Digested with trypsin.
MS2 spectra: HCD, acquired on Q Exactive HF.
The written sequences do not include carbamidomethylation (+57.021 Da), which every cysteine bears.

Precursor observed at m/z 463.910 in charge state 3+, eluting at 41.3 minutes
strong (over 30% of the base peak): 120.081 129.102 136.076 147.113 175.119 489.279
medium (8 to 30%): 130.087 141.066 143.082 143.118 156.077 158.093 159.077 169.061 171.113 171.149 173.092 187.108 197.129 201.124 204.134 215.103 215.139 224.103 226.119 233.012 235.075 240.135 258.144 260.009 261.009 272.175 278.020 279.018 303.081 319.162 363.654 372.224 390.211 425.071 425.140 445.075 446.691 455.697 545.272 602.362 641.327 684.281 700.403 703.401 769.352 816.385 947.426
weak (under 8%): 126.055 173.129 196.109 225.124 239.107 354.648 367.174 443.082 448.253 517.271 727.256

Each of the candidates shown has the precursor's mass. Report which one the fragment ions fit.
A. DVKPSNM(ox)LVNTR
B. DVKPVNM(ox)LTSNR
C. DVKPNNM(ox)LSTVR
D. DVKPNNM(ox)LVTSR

A fits best.

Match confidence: 99%
Annotation:
175.119: y1
489.279: y4
187.108: a2
390.211: y3
602.362: y5
641.327: b6
158.093: y1-17
215.103: b2